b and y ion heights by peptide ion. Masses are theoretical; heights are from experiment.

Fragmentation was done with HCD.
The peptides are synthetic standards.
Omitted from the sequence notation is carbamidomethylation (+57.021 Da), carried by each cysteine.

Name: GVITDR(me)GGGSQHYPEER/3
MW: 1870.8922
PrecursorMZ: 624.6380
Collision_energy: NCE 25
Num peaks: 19
157.097 3 b2
175.119 10 y1
270.181 4 b3
304.162 40 y2
415.693 25 y6(2+)
521.767 2 b11(2+)
530.257 100 y4
590.297 99 b12(2+)
671.829 99 b13(2+)
693.320 53 y5
693.829 14 y12(2+)
751.343 8 y13(2+)
784.876 57 b15(2+)
801.866 43 y14(2+)
830.379 21 y6
849.398 17 b16(2+)
858.408 40 y15(2+)
914.469 7 b10
1042.528 29 b11

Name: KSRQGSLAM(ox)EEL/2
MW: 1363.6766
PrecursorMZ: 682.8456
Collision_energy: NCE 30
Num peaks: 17
132.102 10 y1
261.145 5 y2
372.235 5 b3
390.187 5 y3
414.738 10 b8(2+)
488.256 27 b9(2+)
500.294 2 b4
537.222 7 y4
552.777 54 b10(2+)
557.315 2 b5
617.298 100 b11(2+)
644.347 5 b6
757.432 17 b7
828.469 27 b8
975.504 12 b9
1104.547 7 b10
1236.589 5 y11

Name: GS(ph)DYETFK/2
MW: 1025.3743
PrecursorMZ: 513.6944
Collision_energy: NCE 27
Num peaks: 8
147.113 65 y1
225.027 8 b2
294.181 32 y2
344.171 6 y5(2+)
395.229 52 y3
524.271 62 y4
687.335 100 y5
802.362 31 y6

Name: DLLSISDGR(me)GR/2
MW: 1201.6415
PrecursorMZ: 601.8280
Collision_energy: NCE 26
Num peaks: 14
175.119 2 y1
229.118 17 b2
232.140 2 y2
342.202 8 b3
429.234 7 b4
431.230 5 y8(2+)
459.279 37 y4
487.773 13 y9(2+)
542.318 2 b5
544.315 100 y10(2+)
661.338 5 y6
744.377 8 b7
861.454 3 y8
971.516 2 b9

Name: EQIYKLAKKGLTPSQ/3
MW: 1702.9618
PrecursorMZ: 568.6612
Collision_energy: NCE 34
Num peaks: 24
147.076 100 y1
234.108 33 y2
258.108 40 b2
331.161 43 y3
371.193 12 b3
432.209 6 y4
534.256 2 b4
580.345 2 b10(2+)
585.864 7 y11(2+)
636.887 3 b11(2+)
667.396 11 y12(2+)
687.411 14 b12(2+)
723.938 17 y13(2+)
730.409 4 y7
735.938 2 b13(2+)
775.435 4 b6
779.454 11 b14(2+)
787.967 2 y14(2+)
846.472 3 b7
858.504 3 y8
929.541 4 y9
974.567 1 b8
1042.625 3 y10
1170.720 3 y11